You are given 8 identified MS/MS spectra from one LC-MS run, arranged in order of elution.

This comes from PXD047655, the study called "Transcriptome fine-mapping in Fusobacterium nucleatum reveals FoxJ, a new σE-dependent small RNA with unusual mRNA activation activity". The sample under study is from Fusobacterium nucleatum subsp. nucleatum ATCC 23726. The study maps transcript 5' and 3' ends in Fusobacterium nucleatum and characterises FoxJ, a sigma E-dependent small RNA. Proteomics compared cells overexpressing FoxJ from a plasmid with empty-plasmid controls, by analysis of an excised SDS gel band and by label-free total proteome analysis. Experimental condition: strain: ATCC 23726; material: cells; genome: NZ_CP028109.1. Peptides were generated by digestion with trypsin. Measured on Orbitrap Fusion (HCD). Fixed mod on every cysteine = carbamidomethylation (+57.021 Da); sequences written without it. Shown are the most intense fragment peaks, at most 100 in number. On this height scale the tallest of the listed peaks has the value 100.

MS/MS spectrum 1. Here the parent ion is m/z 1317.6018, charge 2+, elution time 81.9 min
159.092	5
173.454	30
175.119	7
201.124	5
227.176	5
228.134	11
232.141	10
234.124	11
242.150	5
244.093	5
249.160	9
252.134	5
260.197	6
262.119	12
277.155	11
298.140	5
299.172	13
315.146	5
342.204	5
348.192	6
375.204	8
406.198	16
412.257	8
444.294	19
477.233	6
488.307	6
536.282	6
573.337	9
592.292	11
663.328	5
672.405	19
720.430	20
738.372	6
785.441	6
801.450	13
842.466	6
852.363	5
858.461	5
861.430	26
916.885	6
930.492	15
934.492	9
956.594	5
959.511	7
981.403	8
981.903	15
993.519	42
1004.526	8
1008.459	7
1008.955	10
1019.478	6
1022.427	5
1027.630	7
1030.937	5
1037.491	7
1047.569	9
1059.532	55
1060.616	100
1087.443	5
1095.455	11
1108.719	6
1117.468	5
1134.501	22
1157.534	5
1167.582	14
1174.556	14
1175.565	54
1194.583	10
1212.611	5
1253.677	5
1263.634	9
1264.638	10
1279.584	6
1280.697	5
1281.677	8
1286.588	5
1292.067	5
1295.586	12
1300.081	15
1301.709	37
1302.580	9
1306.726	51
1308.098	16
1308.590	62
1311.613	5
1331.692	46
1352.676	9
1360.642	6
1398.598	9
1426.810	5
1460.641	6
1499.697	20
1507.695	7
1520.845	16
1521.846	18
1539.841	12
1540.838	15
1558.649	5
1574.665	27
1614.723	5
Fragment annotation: 232.141 is y2, 444.294 is y4, 573.337 is y5, 672.405 is y6, 801.450 is y7, 930.492 is y8, 1059.532 is y9, 1174.556 is y10, 1311.613 is y11, 1499.697 is y13, 1614.723 is y14, 1008.459 is y17++, 262.119 is b2, 375.204 is b3, 1019.478 is b8, 1134.501 is b9, 1574.665 is b13, 852.363 is b14++, 916.885 is b15++, 981.403 is b16++, 1030.937 is b17++, 1095.455 is b18++, 1279.584 is b21++, 1157.534 is y10-NH3, 1117.468 is b9-NH3, 1022.427 is b17-NH3++, 234.124 is a2, 1308.098 is parent-H2O++, 1308.590 is parent-NH3++, 342.204 is VEI internal, 981.903 is b16++ 13C, 1008.955 is y17++ 13C, 1175.565 is y10 13C
First choice: NFLNEMNRDTSHDEEEVEIVRG via the M+1 peak, probability 99%
Source protein: Cell division protein SepF (HMPREF0397_0089, D5RA54); Protein positions: 77-98; Precursor neutral mass: 2633.189 Da (M+1 peak)

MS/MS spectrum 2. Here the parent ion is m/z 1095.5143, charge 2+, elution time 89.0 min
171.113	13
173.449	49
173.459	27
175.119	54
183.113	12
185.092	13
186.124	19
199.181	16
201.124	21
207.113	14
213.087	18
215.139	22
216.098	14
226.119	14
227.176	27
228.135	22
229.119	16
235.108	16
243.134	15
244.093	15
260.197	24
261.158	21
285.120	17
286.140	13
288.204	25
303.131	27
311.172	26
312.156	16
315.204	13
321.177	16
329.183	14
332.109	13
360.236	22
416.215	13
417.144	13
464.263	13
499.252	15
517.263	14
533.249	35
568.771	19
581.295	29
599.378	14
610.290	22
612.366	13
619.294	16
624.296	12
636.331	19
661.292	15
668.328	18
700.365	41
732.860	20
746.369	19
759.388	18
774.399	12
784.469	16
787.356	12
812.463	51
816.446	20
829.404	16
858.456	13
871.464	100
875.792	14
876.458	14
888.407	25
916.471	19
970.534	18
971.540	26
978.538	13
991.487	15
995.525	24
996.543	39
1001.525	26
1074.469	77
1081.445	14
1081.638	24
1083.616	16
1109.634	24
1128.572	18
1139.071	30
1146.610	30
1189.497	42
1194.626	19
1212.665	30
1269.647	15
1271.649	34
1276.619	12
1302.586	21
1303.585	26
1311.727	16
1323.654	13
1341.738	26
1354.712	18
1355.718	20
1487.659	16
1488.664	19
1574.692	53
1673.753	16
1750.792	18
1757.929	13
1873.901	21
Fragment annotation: 175.119 is y1, 464.263 is y4, 624.296 is y5, 787.356 is y6, 888.407 is y7, 1074.469 is y9, 1189.497 is y10, 1302.586 is y11, 1487.659 is y13, 1574.692 is y14, 1673.753 is y15, 303.131 is b3, 416.215 is b4, 517.263 is b5, 1001.525 is b10, 285.120 is b3-H2O, 499.252 is b5-H2O, 286.140 is LN[Deamidated]G internal, 311.172 is TNL-H2O internal, 329.183 is TNL internal, 1303.585 is y11 13C, 1488.664 is y13 13C
First choice: STNLTVSGQLN[Deamidated]GETYCAAFR, probability 99%
Source protein: Asparagine--tRNA ligase (asnS, D5RE37); Protein positions: 200-219; Precursor neutral mass: 2189.014 Da

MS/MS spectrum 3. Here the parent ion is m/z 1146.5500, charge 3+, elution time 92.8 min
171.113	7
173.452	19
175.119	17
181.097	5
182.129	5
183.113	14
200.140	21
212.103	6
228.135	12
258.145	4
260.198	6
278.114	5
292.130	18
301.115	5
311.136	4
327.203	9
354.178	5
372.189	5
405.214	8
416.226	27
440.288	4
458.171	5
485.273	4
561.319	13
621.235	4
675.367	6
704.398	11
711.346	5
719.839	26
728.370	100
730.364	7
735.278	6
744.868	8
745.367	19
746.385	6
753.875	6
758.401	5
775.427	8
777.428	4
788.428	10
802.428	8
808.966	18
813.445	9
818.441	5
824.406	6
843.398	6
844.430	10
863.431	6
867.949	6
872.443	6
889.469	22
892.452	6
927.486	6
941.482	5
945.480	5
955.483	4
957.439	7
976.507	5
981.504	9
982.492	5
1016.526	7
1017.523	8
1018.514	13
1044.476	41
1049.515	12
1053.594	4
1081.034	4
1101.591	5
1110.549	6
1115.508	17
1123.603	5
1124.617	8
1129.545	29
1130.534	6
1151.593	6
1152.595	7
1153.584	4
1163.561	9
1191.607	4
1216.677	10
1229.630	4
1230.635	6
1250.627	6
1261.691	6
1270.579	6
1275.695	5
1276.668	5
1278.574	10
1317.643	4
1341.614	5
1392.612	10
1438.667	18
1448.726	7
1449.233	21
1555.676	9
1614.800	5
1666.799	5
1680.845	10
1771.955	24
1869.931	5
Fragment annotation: 175.119 is y1, 416.226 is y4, 728.370 is y7, 843.398 is y8, 957.439 is y9, 1044.476 is y10, 1115.508 is y11, 1278.574 is y12, 1392.612 is y13, 1555.676 is y14, 171.113 is b2, 485.273 is b5, 1053.594 is b10, 1261.691 is b12, 802.428 is b16++, 867.949 is b17++, 941.482 is b18++, 711.346 is y7-NH3, 228.135 is GGL internal, 258.145 is GIS internal, 327.203 is PTK internal, 372.189 is GISN internal, 440.288 is PTKL internal
First choice: IGISNPTKLEAHN[Deamidated]GGLMFYNYASNDPTNPSGR via the M+1 peak, probability 90%
Source protein: Autotransporter beta-domain protein (HMPREF0397_1283, D5RDJ8); Protein positions: 856-887; Precursor neutral mass: 3436.628 Da (M+1 peak)

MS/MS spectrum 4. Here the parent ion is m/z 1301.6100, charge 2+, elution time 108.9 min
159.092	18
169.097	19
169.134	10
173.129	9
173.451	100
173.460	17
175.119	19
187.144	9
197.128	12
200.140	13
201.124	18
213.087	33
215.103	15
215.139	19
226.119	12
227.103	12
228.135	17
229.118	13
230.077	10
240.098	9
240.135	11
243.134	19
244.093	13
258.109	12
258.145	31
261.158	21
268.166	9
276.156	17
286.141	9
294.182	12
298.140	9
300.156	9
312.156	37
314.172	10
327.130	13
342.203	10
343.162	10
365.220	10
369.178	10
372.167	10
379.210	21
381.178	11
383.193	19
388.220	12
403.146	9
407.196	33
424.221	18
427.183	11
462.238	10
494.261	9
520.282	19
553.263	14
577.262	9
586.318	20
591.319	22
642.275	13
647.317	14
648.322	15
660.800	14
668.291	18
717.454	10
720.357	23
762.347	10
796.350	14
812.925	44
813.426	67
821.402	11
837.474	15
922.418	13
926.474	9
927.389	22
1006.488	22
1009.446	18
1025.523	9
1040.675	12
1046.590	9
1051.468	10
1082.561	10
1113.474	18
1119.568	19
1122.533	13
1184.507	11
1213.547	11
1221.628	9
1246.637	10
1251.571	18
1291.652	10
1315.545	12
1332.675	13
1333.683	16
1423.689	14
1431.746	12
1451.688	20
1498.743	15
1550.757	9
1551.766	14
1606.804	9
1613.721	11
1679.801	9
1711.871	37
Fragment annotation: 276.156 is y2, 407.196 is y3, 520.282 is y4, 591.319 is y5, 922.418 is y8, 1051.468 is y9, 1009.446 is b8, 1122.533 is b9, 1251.571 is b10, 1451.688 is b12, 1550.757 is b13, 1679.801 is b14, 258.145 is y2-H2O, 660.800 is b11-H2O++, 1423.689 is a12, 1551.766 is b13 13C
First choice: AEETRQYMLESIVETDDALMEK via the M+1 peak, probability 90%
Source protein: Elongation factor G (fusA, Q8R602); Protein positions: 209-230; Precursor neutral mass: 2601.205 Da (M+1 peak)

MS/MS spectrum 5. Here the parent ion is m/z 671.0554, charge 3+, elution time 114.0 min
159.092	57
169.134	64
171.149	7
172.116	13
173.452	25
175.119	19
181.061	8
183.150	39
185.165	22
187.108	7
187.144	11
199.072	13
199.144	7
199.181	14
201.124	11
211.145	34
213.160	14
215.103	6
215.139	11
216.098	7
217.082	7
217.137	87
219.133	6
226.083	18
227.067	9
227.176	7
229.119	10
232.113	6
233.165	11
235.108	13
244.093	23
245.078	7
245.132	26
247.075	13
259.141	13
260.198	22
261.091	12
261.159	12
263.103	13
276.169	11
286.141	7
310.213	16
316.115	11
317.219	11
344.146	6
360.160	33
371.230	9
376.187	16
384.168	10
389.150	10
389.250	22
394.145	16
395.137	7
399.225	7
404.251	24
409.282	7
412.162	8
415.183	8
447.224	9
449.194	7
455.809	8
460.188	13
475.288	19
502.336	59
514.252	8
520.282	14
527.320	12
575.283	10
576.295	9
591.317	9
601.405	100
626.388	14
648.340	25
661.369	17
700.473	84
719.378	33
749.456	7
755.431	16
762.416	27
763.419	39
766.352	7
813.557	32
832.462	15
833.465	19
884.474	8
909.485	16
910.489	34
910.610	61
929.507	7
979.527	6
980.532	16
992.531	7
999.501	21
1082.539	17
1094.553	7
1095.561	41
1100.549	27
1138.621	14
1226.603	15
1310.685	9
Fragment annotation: 175.119 is y1, 276.169 is y2, 389.250 is y3, 502.336 is y4, 601.405 is y5, 700.473 is y6, 813.557 is y7, 910.610 is y8, 455.809 is y8++, 527.320 is b5, 626.388 is b6, 755.431 is b7, 884.474 is b8, 999.501 is b9, 1100.549 is b10, 1310.685 is b12, 259.141 is y2-NH3, 1082.539 is b10-H2O, 286.141 is GLD internal, 310.213 is PLV internal, 344.146 is DVE internal, 399.225 is LGLD internal, 409.282 is PLVV internal
First choice: KLGLDVEEDTPLVVIITR via the M+1 peak, probability 99%
Source protein: Glycogen synthase (glgA, D5RDM1); Protein positions: 268-285; Precursor neutral mass: 2010.144 Da (M+1 peak)

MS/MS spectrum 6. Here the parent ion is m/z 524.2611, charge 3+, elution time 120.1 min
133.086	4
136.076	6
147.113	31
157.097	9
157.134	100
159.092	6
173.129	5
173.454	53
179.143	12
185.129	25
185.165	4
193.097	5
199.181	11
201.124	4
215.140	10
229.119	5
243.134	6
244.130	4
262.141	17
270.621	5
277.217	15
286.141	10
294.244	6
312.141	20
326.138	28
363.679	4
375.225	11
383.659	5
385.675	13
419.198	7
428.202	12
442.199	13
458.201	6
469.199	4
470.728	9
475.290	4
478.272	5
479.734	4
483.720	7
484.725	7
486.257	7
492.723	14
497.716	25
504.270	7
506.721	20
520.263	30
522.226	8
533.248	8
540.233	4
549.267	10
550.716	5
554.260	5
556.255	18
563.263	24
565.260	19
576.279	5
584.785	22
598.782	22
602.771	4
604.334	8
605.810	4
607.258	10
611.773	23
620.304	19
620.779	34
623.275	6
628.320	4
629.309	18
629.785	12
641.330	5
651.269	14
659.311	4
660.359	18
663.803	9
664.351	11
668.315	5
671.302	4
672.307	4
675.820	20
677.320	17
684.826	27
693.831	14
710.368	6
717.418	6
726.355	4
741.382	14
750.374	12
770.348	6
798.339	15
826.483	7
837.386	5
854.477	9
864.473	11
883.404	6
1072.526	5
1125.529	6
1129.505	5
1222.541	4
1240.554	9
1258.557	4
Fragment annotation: 147.113 is y1, 262.141 is y2, 375.225 is y3, 504.270 is y4, 660.359 is y6, 629.309 is y11++, 693.831 is y12++, 750.374 is y13++, 185.129 is b2, 651.269 is b6, 798.339 is b7, 244.130 is y2-H2O, 486.257 is y4-H2O, 620.304 is y11-H2O++, 684.826 is y12-H2O++, 157.134 is a2, 623.275 is a6, 770.348 is a7, 286.141 is GVE internal
First choice: ALEGLEFLGVELDK with a calcium ion in place of two protons (+37.947 Da); the site is not settled, probability 90%
Source protein: Acetate kinase (ackA, Q8RED7); Protein positions: 343-356; Precursor neutral mass: 1569.761 Da

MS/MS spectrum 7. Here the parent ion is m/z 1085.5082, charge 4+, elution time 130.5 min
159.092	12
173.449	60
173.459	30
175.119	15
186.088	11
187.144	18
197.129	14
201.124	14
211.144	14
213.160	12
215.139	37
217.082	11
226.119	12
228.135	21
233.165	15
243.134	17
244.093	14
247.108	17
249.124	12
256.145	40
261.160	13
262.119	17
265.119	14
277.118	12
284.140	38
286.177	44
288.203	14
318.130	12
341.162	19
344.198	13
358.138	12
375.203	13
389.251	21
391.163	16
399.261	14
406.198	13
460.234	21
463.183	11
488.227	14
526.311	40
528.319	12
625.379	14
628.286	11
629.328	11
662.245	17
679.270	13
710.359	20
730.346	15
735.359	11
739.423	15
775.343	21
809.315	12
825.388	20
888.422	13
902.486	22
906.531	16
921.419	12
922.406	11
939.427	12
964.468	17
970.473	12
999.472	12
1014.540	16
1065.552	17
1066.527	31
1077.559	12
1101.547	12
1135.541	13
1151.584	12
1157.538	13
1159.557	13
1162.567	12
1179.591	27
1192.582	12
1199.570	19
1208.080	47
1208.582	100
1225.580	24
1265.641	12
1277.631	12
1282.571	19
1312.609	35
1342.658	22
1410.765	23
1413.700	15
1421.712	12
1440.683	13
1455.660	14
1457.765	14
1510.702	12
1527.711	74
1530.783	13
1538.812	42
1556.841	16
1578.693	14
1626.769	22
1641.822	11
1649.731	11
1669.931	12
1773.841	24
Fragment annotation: 389.251 is y3, 526.311 is y4, 625.379 is y5, 739.423 is y6, 902.486 is y7, 1065.552 is y8, 1179.591 is y9, 1342.658 is y10, 1413.700 is y11, 964.468 is y16++, 1066.527 is y18++, 1159.557 is y19++, 1208.080 is y20++, 1312.609 is y32+++, 679.270 is b6, 939.427 is b8, 1162.567 is y9-NH3, 1510.702 is y12-NH3, 1199.570 is y20-NH3++, 662.245 is b6-NH3, 809.315 is b7-NH3, 921.419 is b8-H2O, 922.406 is b8-NH3, 341.162 is PWG internal, 358.138 is QDN internal, 375.203 is FIN internal, 391.163 is NFE internal, 488.227 is PWGF internal, 159.092 is imm(W), 1208.582 is y20++ 13C
First choice: GTQDNYFINFESEYTLPWGFSAELNAYNYYNVHNKK via the M+2 peak, probability 85%
Source protein: Major outer membrane protein (HMPREF0397_1003, D5RCR8); Protein positions: 215-250; Precursor neutral mass: 4338.004 Da (M+2 peak)

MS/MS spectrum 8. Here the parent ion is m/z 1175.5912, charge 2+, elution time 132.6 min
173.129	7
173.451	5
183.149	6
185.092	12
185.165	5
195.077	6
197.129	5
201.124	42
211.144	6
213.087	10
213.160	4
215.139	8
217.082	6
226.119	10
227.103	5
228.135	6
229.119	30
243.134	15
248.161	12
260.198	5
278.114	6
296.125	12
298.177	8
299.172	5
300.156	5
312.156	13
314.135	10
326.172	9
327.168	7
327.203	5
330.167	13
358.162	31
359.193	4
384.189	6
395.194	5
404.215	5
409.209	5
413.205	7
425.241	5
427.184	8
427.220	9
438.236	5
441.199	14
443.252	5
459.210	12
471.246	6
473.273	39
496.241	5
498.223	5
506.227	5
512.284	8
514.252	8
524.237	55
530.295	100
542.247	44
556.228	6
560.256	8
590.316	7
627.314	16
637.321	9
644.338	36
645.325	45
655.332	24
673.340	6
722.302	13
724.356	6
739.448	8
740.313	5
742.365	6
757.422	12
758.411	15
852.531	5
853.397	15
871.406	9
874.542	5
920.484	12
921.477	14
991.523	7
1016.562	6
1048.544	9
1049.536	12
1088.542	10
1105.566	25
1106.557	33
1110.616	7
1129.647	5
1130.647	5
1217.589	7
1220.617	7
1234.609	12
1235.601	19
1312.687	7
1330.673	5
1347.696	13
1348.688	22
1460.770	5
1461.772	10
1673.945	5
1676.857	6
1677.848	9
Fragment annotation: 248.161 is y2, 473.273 is y4, 530.295 is y5, 645.325 is y6, 758.411 is y7, 921.477 is y8, 1049.536 is y10, 1106.557 is y11, 1235.601 is y12, 1348.688 is y13, 1461.772 is y14, 1677.848 is y16, 229.119 is b2, 358.162 is b3, 459.210 is b4, 560.256 is b5, 673.340 is b6, 359.193 is y3-NH3, 512.284 is y5-H2O, 627.314 is y6-H2O, 1088.542 is y11-H2O, 1217.589 is y12-H2O, 1330.673 is y13-H2O, 441.199 is b4-H2O, 542.247 is b5-H2O, 655.332 is b6-H2O, 742.365 is b7-H2O, 871.406 is b8-H2O, 201.124 is a2, 330.167 is a3, 197.129 is TI-H2O internal, 215.139 is TI internal, 217.082 is SE internal, 226.119 is PQ internal, 243.134 is IE internal, 300.156 is LEG internal, 327.168 is PQT internal, 384.189 is GPQT internal, 443.252 is ISEI internal
First choice: DIETTISEILEGGAYIN[Deamidated]GPQTK, probability 95%
Source protein: DegT/DnrJ/EryC1/StrS aminotransferase family protein (degT, D5RFH1); Protein positions: 25-46; Precursor neutral mass: 2349.168 Da